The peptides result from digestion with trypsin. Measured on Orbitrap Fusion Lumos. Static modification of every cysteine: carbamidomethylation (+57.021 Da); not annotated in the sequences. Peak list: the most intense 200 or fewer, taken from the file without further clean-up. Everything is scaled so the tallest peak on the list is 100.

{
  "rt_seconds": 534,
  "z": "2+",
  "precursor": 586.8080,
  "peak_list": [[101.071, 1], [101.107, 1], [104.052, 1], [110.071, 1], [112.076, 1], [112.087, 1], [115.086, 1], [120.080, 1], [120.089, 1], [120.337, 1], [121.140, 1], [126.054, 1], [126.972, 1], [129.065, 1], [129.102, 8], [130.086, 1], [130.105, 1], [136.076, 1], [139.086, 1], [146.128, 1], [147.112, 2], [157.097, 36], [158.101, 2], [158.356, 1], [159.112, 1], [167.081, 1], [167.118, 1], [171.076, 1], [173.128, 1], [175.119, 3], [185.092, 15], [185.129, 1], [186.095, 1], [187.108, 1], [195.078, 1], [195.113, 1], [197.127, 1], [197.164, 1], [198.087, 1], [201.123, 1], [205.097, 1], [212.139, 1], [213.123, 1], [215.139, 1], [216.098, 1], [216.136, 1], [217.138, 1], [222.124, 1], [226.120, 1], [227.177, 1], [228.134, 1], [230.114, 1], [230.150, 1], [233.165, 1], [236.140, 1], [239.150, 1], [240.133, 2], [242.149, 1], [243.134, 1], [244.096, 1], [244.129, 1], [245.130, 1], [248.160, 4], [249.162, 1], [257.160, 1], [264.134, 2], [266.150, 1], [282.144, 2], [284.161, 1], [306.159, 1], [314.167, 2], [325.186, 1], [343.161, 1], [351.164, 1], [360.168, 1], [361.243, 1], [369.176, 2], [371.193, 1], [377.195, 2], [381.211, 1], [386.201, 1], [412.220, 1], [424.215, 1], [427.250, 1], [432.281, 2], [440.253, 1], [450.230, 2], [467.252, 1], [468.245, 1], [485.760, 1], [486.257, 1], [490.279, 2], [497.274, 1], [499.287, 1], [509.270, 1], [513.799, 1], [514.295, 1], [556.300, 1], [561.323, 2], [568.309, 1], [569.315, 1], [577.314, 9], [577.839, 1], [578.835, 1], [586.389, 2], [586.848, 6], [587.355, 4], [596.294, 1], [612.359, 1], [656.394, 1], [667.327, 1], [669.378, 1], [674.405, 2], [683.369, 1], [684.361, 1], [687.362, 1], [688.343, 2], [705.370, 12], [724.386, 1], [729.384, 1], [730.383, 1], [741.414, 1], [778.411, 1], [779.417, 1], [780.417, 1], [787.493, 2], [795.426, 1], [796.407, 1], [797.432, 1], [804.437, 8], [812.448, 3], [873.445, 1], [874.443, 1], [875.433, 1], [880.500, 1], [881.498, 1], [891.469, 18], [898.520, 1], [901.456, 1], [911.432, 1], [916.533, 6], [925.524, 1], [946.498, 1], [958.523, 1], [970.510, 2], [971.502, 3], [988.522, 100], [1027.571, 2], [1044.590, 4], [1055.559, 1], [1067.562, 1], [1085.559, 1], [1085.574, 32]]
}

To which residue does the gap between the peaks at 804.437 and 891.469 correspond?
Delta = 87.032; match: serine (S) (residue mass 87.032).

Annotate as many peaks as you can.
Q immonium = 101.07, M immonium = 104.05, R-NH3 immonium = 112.09, a2 = 157.10, a2 M+1 = 158.10, internal SV-CO = 159.11, b2-H2O = 167.08, internal PP-CO = 167.12, internal SL-CO = 173.13, y1 = 175.12, b2 = 185.09, internal LA = 185.13, b2 M+1 = 186.10, internal SV = 187.11, internal PP = 195.11, internal QS-H2O = 198.09, internal SL = 201.12, internal QS = 216.10, internal VQ = 228.13, b3-H2O = 264.13, internal PSV-H2O = 266.15, b3 = 282.14, internal PSV = 284.16, y2 = 306.16, b4-H2O = 351.16, y3-NH3 = 360.17, b4 = 369.18, y3 = 377.20, internal PPSV = 381.21, internal PSVQ = 412.22, a5 = 440.25, b5-H2O = 450.23, b5 = 468.25, y9-H2O^2 = 485.76, y9-NH3^2 = 486.26, y4 = 490.28, internal PPSVQ = 509.27, y5 = 577.31, y6-H2O = 687.36, y6-NH3 = 688.34, y6 = 705.37, b8-H2O = 778.41, b8-H2O M+1 = 779.42, y7 = 804.44, y8-NH3 = 874.44, y8 = 891.47, y9-H2O = 970.51, y9-NH3 = 971.50, y9 = 988.52, y10-H2O = 1067.56, y10 = 1085.57

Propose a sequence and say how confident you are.
#1 SPPSVQSLAMR (prob. 99%)

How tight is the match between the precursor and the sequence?
The deviation from the calculated m/z of 586.8082 is -0.4 ppm.

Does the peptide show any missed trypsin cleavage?
None present.

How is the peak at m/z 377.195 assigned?
That peak, m/z 377.195, is y3: the last 3 residues (AMR), charge 1+.

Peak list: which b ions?
b2, b3, b4 and b5.